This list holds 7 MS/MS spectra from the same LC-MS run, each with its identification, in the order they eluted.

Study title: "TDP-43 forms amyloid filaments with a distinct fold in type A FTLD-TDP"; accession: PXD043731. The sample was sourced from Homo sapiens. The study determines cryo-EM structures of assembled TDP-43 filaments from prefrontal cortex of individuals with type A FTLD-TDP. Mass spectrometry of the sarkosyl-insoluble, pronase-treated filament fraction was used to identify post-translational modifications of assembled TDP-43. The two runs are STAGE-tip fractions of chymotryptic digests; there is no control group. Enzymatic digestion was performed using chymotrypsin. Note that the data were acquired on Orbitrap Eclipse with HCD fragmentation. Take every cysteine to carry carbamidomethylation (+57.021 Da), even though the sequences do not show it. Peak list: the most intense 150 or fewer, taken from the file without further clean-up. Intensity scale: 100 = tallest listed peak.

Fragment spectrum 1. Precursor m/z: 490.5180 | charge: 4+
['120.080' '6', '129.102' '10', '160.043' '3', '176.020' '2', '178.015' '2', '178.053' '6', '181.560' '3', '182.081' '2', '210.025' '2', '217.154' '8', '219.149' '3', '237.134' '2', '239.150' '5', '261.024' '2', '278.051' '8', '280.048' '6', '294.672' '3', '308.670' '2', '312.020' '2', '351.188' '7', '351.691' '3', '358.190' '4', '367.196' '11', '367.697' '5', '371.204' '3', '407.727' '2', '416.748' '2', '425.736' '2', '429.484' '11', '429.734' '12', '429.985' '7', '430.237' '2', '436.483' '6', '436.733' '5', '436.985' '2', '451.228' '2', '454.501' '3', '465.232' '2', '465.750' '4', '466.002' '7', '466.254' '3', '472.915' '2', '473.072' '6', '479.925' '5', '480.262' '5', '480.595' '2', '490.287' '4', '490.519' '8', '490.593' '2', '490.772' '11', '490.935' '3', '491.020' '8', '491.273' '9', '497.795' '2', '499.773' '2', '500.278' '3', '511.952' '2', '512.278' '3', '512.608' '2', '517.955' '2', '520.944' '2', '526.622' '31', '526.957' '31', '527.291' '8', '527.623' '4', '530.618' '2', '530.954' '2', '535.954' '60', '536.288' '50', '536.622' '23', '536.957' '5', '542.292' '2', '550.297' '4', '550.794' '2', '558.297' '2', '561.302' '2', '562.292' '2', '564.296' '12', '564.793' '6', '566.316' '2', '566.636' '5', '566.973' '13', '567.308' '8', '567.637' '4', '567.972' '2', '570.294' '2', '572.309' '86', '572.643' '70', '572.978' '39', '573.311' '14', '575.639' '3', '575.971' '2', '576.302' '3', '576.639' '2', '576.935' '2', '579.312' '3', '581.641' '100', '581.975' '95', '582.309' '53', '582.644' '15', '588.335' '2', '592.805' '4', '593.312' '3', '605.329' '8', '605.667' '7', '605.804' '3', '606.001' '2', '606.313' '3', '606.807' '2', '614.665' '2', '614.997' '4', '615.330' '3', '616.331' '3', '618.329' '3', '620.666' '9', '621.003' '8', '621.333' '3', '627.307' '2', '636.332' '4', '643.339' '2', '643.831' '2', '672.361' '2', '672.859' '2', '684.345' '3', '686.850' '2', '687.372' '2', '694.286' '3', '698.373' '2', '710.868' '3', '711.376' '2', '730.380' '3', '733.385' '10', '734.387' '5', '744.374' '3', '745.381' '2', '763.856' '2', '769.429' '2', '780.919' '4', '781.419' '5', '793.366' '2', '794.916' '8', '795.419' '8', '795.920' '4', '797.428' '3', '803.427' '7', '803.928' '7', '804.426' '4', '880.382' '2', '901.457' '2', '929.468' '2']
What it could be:
  VRDSSRLPSEGPRPAHVV, confident
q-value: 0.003
Source protein: Flavin reductase (NADPH) (BLVRB, P30043)
Neutral mass: 1958.043 Da
Peak assignments: b2-17(2+) = 120.08; y2 = 217.15; b2-17 = 239.15; b6(2+) = 351.19; b6(2+) isotope = 351.69; b3 = 371.20; b7(2+) = 407.73; y8(2+) = 416.75; y17(4+) = 465.75; y17(4+) isotope = 466.00; y17(4+) 2nd isotope = 466.25; b13(3+) = 479.93; b13(3+) isotope = 480.26; b13(3+) 2nd isotope = 480.60; p(4+) = 490.52; p(4+) isotope = 490.77; p(4+) 2nd isotope = 491.02; p(4+) 3rd isotope = 491.27; b9(2+) = 499.77; b14(3+) = 512.28; b14(3+) isotope = 512.61; b15(3+) = 535.95; b15(3+) isotope = 536.29; b15(3+) 2nd isotope = 536.62; b15(3+) 3rd isotope = 536.96; b10(2+) = 564.30; b10(2+) isotope = 564.79; b16(3+) = 581.64; b16(3+) isotope = 581.98; b16(3+) 2nd isotope = 582.31; b16(3+) 3rd isotope = 582.64; b11(2+) = 592.81; b11(2+) isotope = 593.31; b17(3+) = 614.67; b17(3+) isotope = 615.00; b17(3+) 2nd isotope = 615.33; y17(3+) = 620.67; y17(3+) isotope = 621.00; y17(3+) 2nd isotope = 621.33; b6-17 = 684.35; b13-17(2+) = 710.87; b13-17(2+) isotope = 711.38; b15-17(2+) = 794.92; b15-17(2+) isotope = 795.42; b15-17(2+) 2nd isotope = 795.92; b7-17 = 797.43; b15(2+) = 803.43; b15(2+) isotope = 803.93; b15(2+) 2nd isotope = 804.43

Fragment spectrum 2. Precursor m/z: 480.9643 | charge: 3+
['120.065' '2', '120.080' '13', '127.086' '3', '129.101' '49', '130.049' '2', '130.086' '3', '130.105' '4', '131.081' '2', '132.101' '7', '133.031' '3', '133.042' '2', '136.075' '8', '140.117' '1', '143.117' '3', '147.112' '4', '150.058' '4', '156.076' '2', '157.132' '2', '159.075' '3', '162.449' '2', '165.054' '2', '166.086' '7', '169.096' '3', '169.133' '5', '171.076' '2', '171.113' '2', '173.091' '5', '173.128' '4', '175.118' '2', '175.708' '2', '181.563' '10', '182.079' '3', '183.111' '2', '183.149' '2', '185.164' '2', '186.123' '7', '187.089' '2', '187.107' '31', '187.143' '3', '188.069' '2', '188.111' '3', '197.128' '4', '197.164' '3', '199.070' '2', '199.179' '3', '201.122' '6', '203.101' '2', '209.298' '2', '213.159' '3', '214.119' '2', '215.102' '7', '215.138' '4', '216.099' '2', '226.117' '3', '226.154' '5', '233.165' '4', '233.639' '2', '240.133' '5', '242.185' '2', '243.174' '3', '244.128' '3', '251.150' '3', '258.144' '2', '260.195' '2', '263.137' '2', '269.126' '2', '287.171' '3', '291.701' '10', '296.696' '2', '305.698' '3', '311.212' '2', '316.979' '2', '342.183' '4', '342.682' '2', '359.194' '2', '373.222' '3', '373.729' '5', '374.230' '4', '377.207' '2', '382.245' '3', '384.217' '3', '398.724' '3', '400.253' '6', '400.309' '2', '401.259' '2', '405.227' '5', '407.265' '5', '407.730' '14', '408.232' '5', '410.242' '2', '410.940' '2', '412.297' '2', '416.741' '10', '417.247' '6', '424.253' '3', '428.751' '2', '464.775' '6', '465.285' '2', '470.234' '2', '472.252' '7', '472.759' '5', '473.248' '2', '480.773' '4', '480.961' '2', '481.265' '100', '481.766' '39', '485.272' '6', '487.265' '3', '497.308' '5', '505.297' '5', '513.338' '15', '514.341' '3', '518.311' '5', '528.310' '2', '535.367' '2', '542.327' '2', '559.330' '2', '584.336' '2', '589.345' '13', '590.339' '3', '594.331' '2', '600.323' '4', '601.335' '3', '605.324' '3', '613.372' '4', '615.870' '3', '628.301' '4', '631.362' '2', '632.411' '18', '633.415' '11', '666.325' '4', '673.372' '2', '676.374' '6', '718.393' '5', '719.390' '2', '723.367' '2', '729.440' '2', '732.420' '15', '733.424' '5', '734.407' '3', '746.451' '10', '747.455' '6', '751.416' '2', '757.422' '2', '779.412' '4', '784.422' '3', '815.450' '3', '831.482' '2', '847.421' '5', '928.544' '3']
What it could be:
  TGKILPVGGIKEKT, confident
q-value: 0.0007
Source protein: Lon protease homolog, mitochondrial (LONP1, P36776)
Neutral mass: 1439.871 Da
Peak assignments: y1 = 120.07; a2 = 131.08; b2 = 159.08; b3 = 287.17; b6-18(2+) = 296.70; b6(2+) = 305.70; y3-18 = 359.19; b4-18 = 382.25; b4 = 400.25; b4 isotope = 401.26; y8-17(2+) = 407.73; y8-17(2+) isotope = 408.23; y9(2+) = 464.78; p(3+) = 480.96; y4 = 505.30; b5 = 513.34; b5 isotope = 514.34; y7 = 732.42; y7 isotope = 733.42; y8 = 831.48; y9 = 928.54

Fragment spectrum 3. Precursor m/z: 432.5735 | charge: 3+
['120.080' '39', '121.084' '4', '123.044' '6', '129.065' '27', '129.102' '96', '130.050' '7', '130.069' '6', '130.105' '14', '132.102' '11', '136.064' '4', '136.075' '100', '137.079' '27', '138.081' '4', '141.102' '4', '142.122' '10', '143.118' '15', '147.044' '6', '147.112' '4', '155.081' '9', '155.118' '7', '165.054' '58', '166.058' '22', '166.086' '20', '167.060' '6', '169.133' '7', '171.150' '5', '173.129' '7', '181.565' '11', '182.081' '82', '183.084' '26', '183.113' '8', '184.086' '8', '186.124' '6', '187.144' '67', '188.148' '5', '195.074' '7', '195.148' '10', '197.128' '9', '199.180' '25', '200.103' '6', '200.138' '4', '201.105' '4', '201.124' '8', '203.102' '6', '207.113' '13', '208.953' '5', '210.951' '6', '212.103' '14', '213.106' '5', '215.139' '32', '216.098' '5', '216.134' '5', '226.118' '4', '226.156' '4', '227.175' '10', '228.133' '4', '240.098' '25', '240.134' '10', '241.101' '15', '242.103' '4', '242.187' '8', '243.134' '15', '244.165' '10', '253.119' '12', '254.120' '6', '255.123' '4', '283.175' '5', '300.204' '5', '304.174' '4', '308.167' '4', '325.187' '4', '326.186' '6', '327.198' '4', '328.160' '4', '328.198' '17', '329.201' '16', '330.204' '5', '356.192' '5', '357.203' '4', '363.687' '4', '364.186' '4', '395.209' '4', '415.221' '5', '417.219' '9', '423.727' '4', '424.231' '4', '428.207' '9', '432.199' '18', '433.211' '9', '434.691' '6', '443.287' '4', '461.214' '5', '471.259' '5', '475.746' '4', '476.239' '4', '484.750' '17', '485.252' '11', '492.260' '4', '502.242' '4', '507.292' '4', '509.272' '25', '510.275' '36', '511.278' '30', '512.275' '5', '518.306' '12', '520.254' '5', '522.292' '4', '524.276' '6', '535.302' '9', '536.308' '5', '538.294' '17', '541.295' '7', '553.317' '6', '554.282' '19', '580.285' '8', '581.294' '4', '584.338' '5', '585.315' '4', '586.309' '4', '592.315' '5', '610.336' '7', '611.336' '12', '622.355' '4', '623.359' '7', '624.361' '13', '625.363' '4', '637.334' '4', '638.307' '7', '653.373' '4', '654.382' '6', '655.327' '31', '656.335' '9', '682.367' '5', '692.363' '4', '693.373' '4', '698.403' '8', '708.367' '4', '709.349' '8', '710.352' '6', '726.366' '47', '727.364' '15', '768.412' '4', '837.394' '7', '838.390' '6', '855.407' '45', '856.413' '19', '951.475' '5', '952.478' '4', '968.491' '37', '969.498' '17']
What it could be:
  ITILEATHRNQ, confident
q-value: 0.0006
Source protein: Phosphatidylserine lipase ABHD16A (ABHD16A, O95870)
Neutral mass: 1294.699 Da
Peak assignments: y1-18 = 129.07; y1-17 = 130.05; y1-18 isotope = 130.07; a2 = 187.14; a2 isotope = 188.15; b2-18 = 197.13; b2 = 215.14; y6(2+) = 363.69; y6(2+) isotope = 364.19; int LEAT = 415.22; y3 = 417.22; y7(2+) = 428.21; y8-18(2+) = 475.75; y8-17(2+) = 476.24; y8(2+) = 484.75; y8(2+) isotope = 485.25; b9(2+) = 518.31; y9(2+) = 541.30; y4 = 554.28; y5-17 = 638.31; y5 = 655.33; y5 isotope = 656.34; y6-17 = 709.35; y6-17 isotope = 710.35; y6 = 726.37; y6 isotope = 727.36; y7-18 = 837.39; y7-18 isotope = 838.39; y7 = 855.41; y7 isotope = 856.41; y8-17 = 951.48; y8-17 isotope = 952.48; y8 = 968.49; y8 isotope = 969.50

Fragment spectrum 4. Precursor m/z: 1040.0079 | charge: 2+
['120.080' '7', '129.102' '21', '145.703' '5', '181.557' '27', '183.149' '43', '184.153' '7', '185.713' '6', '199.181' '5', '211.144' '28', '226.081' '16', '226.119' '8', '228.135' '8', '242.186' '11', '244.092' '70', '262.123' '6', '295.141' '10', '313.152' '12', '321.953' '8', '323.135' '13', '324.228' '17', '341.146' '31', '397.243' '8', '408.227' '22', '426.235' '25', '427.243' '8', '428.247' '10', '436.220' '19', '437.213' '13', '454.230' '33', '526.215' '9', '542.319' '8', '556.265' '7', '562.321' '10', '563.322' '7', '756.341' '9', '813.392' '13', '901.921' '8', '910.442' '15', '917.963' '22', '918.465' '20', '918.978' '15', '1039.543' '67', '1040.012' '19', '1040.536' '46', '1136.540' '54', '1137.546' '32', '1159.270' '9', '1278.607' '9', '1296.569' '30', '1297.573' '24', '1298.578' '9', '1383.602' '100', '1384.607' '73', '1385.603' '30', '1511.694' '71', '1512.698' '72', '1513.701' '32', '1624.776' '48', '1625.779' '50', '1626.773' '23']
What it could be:
  ENPIIKSCPECRVISEF as its M+1 isotope, confident
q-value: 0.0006
Source protein: E3 ubiquitin-protein ligase makorin-2 (MKRN2, Q9H000)
Neutral mass: 2078.001 Da (M+1 peak)
Peak assignments: imm. F = 120.08; int PI-28 = 183.15; int PI-28 isotope = 184.15; int PI = 211.14; b2-18 = 226.08; int IK = 242.19; b2 = 244.09; a3 = 313.15; b3-18 = 323.14; int PII = 324.23; b3 = 341.15; a4 = 426.24; b4-18 = 436.22; b4 = 454.23; y7 = 910.44; y15(2+) = 917.96; y15(2+) isotope = 918.47; y9 = 1136.54; y9 isotope = 1137.55; y10 = 1296.57; y10 isotope = 1297.57; y10 2nd isotope = 1298.58; y11 = 1383.60; y11 isotope = 1384.61; y11 2nd isotope = 1385.60; y12 = 1511.69; y12 isotope = 1512.70; y12 2nd isotope = 1513.70; y13 = 1624.78; y13 isotope = 1625.78; y13 2nd isotope = 1626.77

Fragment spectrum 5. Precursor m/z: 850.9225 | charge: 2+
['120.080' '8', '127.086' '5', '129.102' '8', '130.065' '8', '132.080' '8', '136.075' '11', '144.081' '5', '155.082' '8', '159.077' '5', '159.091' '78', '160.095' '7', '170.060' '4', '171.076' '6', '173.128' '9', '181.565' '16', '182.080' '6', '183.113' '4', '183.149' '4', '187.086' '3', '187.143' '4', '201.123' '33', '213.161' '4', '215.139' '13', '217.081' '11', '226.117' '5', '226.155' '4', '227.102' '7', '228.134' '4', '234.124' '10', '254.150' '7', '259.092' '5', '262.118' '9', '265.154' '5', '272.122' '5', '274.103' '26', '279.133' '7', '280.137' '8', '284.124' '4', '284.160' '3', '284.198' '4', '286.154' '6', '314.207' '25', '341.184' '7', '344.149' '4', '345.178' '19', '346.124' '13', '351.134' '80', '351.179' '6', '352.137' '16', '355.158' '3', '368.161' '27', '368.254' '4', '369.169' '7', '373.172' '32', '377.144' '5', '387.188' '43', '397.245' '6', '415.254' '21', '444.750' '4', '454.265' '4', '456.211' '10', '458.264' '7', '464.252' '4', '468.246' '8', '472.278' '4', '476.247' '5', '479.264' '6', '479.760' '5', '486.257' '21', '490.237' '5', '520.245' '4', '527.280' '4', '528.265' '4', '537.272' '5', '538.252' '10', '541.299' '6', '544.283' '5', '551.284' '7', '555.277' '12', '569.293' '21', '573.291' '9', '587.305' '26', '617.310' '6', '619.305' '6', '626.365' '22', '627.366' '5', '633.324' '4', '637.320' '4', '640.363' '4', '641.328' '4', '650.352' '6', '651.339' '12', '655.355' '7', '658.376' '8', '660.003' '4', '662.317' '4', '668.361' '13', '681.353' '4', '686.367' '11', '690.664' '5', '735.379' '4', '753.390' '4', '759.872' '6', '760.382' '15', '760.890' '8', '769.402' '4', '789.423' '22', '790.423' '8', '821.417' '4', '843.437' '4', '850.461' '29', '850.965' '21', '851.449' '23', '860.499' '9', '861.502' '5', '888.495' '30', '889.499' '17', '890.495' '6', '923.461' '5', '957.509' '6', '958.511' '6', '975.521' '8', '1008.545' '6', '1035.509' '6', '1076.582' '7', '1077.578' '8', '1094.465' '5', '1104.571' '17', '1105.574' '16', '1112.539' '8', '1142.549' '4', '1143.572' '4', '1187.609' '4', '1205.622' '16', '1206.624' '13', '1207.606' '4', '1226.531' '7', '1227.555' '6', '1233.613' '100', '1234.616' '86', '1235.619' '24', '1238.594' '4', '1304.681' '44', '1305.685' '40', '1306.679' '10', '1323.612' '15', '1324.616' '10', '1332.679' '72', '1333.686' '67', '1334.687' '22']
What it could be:
  IRIAGDYVSEEVWY as its M+1 isotope, confident
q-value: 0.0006
Neutral mass: 1699.830 Da (M+1 peak)
Peak assignments: imm. Y = 136.08; imm. W = 159.09; imm. W isotope = 160.10; y1 = 182.08; int SEE = 346.12; y2 = 368.16; b8(2+) = 444.75; b9-18(2+) = 479.26; b9-17(2+) = 479.76; b11(2+) = 617.31; b6 = 626.37; b6 isotope = 627.37; b7 = 789.42; b7 isotope = 790.42; a8 = 860.50; a8 isotope = 861.50; b8 = 888.50; b8 isotope = 889.50; b8 2nd isotope = 890.50; b9-18 = 957.51; b9-18 isotope = 958.51; b9 = 975.52; a10 = 1076.58; a10 isotope = 1077.58; b10 = 1104.57; b10 isotope = 1105.57; a11 = 1205.62; a11 isotope = 1206.62; b11 = 1233.61; b11 isotope = 1234.62; b11 2nd isotope = 1235.62; a12 = 1304.68; a12 isotope = 1305.69; a12 2nd isotope = 1306.68; b12 = 1332.68; b12 isotope = 1333.69; b12 2nd isotope = 1334.69

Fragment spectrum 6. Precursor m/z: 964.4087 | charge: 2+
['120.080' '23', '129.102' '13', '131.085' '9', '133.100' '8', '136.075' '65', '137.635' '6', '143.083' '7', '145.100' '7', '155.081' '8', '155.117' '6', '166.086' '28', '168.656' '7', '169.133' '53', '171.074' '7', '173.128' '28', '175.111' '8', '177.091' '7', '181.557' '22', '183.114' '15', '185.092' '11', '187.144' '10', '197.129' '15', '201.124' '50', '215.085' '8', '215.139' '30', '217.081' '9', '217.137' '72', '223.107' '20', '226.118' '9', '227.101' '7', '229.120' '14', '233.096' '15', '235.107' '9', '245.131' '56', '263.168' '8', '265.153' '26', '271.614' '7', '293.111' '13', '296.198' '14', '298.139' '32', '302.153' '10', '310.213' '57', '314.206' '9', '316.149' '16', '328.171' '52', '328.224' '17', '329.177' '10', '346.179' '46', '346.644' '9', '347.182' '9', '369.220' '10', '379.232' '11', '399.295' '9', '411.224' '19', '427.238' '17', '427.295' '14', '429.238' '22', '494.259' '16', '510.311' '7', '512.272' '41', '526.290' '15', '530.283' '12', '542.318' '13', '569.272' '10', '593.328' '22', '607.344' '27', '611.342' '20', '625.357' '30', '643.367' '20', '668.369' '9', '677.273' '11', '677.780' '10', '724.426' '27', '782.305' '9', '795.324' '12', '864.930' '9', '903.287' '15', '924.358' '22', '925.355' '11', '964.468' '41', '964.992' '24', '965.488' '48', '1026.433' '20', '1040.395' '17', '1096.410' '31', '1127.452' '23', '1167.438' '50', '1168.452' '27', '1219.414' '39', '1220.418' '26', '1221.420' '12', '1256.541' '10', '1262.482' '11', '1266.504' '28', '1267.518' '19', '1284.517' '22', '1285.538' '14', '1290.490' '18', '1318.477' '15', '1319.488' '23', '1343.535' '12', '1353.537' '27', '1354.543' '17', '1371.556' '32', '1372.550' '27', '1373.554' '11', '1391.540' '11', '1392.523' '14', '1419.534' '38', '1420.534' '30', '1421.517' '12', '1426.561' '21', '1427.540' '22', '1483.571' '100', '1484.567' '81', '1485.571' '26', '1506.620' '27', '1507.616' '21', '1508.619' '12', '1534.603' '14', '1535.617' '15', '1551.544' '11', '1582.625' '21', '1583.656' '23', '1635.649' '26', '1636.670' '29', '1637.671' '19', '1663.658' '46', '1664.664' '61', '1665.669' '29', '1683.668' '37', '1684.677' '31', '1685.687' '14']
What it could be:
  IMTVGCVAGDEESYEVF plus a sodium ion in place of a proton (+21.982 Da), site not determined, probable
Neutral mass: 1926.803 Da
Peak assignments: imm. F = 120.08; imm. Y = 136.08; y1 = 166.09; a2 = 217.14; b2 = 245.13; y2 = 265.15; b3-18 = 328.17; b3-18 isotope = 329.18; b3 = 346.18; b3 isotope = 347.18; b4-18 = 427.24; y6 = 795.32; y7 = 924.36; y7 isotope = 925.36; y9 = 1096.41; y10 = 1167.44; y10 isotope = 1168.45; y11 = 1266.50; y11 isotope = 1267.52; b12 = 1284.52; b13-18 = 1353.54; b13-18 isotope = 1354.54; b13 = 1371.56; b13 isotope = 1372.55; b13 2nd isotope = 1373.55; y12 = 1426.56; y13 = 1483.57; y13 isotope = 1484.57; y13 2nd isotope = 1485.57; a14 = 1506.62; a14 isotope = 1507.62; a14 2nd isotope = 1508.62; b14 = 1534.60; b14 isotope = 1535.62; y14 = 1582.63; a15 = 1635.65; b15 = 1663.66; b15 isotope = 1664.66; b15 2nd isotope = 1665.67; y15 = 1683.67; y15 isotope = 1684.68; y15 2nd isotope = 1685.69

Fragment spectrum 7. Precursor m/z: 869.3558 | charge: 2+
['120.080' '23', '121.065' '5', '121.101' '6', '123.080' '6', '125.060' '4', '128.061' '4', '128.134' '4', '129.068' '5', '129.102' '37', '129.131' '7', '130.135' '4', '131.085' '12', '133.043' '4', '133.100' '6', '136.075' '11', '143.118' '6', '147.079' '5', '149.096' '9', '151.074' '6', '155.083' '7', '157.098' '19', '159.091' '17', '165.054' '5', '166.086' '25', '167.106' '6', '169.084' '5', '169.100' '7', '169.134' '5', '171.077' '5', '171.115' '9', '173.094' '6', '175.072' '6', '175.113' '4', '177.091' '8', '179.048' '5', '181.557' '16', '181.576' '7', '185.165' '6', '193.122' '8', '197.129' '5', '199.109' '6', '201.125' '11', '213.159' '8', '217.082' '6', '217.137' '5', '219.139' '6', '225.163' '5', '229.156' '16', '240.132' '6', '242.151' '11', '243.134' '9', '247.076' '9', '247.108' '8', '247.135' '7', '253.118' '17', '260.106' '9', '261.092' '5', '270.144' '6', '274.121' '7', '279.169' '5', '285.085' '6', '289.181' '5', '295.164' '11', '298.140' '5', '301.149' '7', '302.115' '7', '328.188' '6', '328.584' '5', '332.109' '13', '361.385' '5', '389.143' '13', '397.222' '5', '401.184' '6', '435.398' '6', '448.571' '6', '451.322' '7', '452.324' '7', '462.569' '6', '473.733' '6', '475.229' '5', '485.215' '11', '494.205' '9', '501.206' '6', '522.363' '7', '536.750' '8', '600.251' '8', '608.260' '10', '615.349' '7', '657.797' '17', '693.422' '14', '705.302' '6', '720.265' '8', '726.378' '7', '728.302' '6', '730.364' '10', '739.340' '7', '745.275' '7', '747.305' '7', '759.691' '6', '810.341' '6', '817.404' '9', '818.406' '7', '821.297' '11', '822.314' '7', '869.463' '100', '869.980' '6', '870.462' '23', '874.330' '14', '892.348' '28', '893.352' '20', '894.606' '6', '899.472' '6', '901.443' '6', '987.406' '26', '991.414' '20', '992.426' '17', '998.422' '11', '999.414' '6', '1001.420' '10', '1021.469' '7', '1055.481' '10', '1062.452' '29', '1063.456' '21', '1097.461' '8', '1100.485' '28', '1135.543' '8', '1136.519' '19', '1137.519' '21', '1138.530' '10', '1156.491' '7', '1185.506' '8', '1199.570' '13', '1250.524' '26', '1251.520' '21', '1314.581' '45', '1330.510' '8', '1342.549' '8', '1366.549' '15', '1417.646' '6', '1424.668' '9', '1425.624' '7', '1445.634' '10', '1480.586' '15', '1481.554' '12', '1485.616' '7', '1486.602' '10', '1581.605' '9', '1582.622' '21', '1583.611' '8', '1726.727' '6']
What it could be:
  GVTDDGMAVATGSWDSF and a sodium ion in place of a proton (+21.982 Da), position not fixed by the fragments, probable
Neutral mass: 1736.697 Da
Peak assignments: imm. F = 120.08; a2 = 129.10; b2 = 157.10; imm. W = 159.09; y1 = 166.09; b3-18 = 240.13; int AVA = 242.15; y2 = 253.12; int GMA = 260.11; int TDD = 332.11; y6 = 720.27; b8 = 747.31; y7 = 821.30; y8-18 = 874.33; y8 = 892.35; y8 isotope = 893.35; y9 = 991.41; y9 isotope = 992.43; y10 = 1062.45; y10 isotope = 1063.46; y12 = 1250.52; y12 isotope = 1251.52; y14 = 1480.59; b15 = 1485.62; y15 = 1581.61